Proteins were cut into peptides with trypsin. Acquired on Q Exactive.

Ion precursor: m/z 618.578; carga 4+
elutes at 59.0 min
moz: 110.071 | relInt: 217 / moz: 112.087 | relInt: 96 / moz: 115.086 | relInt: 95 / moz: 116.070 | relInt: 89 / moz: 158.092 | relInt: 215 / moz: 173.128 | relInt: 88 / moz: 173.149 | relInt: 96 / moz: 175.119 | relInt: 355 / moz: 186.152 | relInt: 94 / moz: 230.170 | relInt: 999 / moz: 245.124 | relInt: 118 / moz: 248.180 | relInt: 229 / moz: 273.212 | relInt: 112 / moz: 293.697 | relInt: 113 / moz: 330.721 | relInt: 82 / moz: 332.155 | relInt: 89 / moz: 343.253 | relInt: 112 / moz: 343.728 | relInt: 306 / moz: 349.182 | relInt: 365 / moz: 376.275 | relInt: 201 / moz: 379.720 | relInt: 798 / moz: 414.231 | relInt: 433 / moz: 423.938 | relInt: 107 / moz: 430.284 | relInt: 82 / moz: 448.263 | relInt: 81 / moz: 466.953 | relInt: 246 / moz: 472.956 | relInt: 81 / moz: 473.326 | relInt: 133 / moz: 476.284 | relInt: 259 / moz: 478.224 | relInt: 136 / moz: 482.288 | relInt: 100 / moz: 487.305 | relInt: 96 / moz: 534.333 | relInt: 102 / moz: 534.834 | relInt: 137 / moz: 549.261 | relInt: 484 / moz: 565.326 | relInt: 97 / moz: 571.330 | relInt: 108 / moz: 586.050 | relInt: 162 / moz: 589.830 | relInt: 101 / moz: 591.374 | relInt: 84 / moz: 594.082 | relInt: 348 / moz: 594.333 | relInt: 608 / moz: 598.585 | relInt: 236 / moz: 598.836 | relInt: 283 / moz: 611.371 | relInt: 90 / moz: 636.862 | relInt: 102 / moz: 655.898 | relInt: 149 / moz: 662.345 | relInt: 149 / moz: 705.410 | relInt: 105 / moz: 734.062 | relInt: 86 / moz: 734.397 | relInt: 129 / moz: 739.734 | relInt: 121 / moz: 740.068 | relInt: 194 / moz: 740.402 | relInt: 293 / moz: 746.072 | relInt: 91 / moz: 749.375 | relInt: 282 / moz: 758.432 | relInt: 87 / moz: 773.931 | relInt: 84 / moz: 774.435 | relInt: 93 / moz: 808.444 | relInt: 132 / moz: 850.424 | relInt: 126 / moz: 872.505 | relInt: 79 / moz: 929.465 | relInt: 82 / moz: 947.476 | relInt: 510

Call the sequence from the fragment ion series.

A neutral mass of 2470.283 Da follows from the precursor at m/z 618.578 with charge 4+.

y series (read from the C-terminus; start 19.018, water plus a proton):
y1 175.119: +156.101 = R
y3 349.182: +174.063 = maybe S + S
y4 478.224: +129.042 = E
y5 549.261: +71.037 = A
y6 662.345: +113.084 = L/I
y7 749.375: +87.030 = S
y8 850.424: +101.049 = T
y9 947.476: +97.052 = P
Whole peptide (MH+) minus the last y ion: 1523.81 = a gap, left open

b series, read from the N-terminus, beginning at a proton (1.007):
b1 343.253: +342.246 = L/I with the terminal +229.16
b2 430.284: +87.031 = S
b? 758.432: +328.148 = a gap, left open

Given the precursor mass, the b ion at 758.432 and the y ion at 947.476 break bonds that are 766.39 apart: a gap, left open

Combined: [+229.1629]-LS<328.148><766.39>PTSLAE<174.063>R. These steps give only the mass of each gap. Mass does not tell L from I, so L stands for either.

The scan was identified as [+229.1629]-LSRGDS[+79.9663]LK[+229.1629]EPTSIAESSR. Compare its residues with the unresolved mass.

328.148 Da is RGD, whose residues add up to 328.150.
766.39 Da is S[+79.9663]LK[+229.1629]E, whose residues add up to 766.383.
174.063 Da is SS, whose residues add up to 174.064.
Its calculated mass is 2470.283 Da, and the precursor gives 2470.283.

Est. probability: 99%
What each peak is:
imm R-17 112.087
y1-17 158.092
y1 175.119
cleaved tag 230.170
y2-17 245.124
b3^2 293.697
y3-17 332.155
b1 343.253
y3 349.182
b5^2 379.720
b6-98^2 414.231
b2 430.284
y4 478.224
int. K[+229.1629]E 487.305
y5 549.261
p-98^4 594.082
p-98^4 M+1 594.333
y6 662.345
y7 749.375
b5 758.432
y12^2 773.931
y12^2 M+1 774.435
y13-98^2 808.444
y8 850.424
y9-18 929.465
y9 947.476